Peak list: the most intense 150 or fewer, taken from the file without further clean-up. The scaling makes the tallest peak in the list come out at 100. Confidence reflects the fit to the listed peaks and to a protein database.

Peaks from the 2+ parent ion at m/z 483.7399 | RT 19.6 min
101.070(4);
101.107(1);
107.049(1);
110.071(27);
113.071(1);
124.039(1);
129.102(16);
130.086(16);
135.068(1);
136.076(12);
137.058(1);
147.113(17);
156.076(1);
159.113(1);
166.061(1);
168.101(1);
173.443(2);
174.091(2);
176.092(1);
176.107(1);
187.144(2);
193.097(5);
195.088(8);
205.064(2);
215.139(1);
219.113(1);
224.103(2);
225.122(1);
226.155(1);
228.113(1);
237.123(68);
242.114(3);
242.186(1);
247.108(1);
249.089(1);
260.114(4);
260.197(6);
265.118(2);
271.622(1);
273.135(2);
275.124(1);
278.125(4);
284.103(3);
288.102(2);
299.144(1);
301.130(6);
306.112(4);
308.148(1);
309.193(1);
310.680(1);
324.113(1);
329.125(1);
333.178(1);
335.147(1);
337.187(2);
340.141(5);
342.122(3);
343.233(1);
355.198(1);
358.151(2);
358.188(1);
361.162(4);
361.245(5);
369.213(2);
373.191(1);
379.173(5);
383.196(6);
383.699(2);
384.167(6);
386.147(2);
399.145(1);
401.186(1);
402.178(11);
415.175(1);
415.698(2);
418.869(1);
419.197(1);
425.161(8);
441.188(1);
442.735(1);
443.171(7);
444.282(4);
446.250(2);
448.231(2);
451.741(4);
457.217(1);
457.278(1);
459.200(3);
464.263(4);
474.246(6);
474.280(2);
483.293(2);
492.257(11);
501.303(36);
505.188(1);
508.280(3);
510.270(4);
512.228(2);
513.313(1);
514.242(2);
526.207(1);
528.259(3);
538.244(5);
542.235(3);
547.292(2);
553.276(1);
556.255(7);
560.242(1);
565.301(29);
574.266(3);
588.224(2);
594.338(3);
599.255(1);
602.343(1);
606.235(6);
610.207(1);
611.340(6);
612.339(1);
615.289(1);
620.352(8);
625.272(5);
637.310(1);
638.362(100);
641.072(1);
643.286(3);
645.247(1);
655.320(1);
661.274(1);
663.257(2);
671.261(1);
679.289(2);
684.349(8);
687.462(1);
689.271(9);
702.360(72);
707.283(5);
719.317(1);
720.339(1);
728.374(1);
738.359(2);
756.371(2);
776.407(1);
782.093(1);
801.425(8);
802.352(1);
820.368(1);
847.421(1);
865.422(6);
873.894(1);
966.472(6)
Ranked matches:
#1 TYHGM[+15.9949]TLK | 99%
Theoretical neutral mass: 965.4641 Da | Backbone bonds with an ion: 7 of 7 | Neutral mass: 965.465 Da | Residues whose order the peaks leave open: none
Ion assignments:
- 147.113: y1
- 260.197: y2
- 361.245: y3
- 508.280: y4
- 565.301: y5
- 702.360: y6
- 865.422: y7
- 265.118: b2
- 402.178: b3
- 459.200: b4
- 606.235: b5
- 707.283: b6
- 820.368: b7
- 129.102: y1-H2O
- 130.086: y1-NH3
- 242.186: y2-H2O
- 343.233: y3-H2O
- 444.282: y4-CH4SO
- 501.303: y5-CH4SO
- 547.292: y5-H2O
- 638.362: y6-CH4SO
- 684.349: y6-H2O
- 801.425: y7-CH4SO
- 847.421: y7-H2O
- 247.108: b2-H2O
- 384.167: b3-H2O
- 441.188: b4-H2O
- 542.235: b5-CH4SO
- 588.224: b5-H2O
- 643.286: b6-CH4SO
- 689.271: b6-H2O
- 756.371: b7-CH4SO
- 802.352: b7-H2O
- 237.123: a2
- 679.289: a6
- 451.741: precursor-CH4SO++
- 966.472: precursor
- 187.144: int(TL-CO)
- 195.088: int(HG)
- 205.064: int(GM[+15.9949])
- 215.139: int(TL)
- 249.089: int(M[+15.9949]T)
- 273.135: int(YH-CO)
- 288.102: int(GM[+15.9949]T-H2O)
- 301.130: int(YH)
- 306.112: int(GM[+15.9949]T)
- 342.122: int(HGM[+15.9949])
- 358.151: int(YHG)
- 419.197: int(GM[+15.9949]TL)
- 443.171: int(HGM[+15.9949]T)
- 505.188: int(YHGM[+15.9949])
- 101.107: K immonium
- 110.071: H immonium
- 136.076: Y immonium

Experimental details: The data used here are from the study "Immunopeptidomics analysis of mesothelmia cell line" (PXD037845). Organism(s): Homo sapiens. The peptides went into the measurement without being digested by a protease. Source instrument: Orbitrap Fusion.